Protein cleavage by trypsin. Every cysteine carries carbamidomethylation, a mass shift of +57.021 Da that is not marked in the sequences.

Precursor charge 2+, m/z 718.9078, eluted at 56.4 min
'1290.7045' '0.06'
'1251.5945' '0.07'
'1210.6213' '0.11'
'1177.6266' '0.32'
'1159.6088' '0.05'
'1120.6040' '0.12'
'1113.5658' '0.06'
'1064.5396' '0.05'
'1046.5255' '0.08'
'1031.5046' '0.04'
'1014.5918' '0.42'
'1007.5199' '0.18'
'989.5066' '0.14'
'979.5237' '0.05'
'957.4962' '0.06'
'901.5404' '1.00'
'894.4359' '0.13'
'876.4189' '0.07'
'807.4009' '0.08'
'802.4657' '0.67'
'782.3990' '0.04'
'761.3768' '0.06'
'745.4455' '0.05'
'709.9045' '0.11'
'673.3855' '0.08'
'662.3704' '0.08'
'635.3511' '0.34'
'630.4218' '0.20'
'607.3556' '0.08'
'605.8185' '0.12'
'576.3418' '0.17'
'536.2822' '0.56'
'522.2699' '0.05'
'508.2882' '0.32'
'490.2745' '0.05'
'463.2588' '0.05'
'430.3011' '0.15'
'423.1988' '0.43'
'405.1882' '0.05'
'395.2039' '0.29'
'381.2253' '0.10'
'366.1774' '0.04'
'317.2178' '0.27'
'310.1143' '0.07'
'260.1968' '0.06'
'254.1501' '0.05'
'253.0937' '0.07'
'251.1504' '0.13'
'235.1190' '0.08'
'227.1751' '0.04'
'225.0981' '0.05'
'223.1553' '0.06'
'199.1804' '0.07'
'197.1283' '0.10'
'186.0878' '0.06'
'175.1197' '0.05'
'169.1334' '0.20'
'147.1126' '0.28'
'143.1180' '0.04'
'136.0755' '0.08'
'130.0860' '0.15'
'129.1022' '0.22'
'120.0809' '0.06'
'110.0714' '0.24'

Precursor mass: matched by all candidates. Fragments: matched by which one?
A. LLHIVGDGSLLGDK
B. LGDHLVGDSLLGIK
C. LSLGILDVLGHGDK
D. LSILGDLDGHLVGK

Answer: B

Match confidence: 0.99
Marked peaks: [(110.0714, "immonium H"), (129.1022, "y1-H2O"), (130.0860, "y1-NH3"), (143.1180, "a2"), (147.1126, "y1"), (199.1804, "internal LL-CO"), (223.1553, "internal HL-CO"), (225.0981, "internal DH-CO"), (227.1751, "internal LL"), (251.1504, "internal HL"), (253.0937, "internal DH"), (260.1968, "y2"), (310.1143, "internal GDH"), (317.2178, "y3"), (366.1774, "internal DHL"), (395.2039, "a4"), (405.1882, "b4-H2O"), (423.1988, "b4"), (430.3011, "y4"), (508.2882, "a5"), (536.2822, "b5"), (576.3418, "y11 2+"), (607.3556, "a6"), (630.4218, "y6"), (635.3511, "b6"), (662.3704, "y13 2+"), (709.9045, "parent-H2O 2+"), (745.4455, "y7"), (802.4657, "y8"), (807.4009, "b8"), (876.4189, "b9-H2O"), (894.4359, "b9"), (901.5404, "y9"), (979.5237, "a10"), (989.5066, "b10-H2O"), (1007.5199, "b10"), (1120.6040, "b11"), (1159.6088, "b12-H2O"), (1177.6266, "b12"), (1290.7045, "b13")]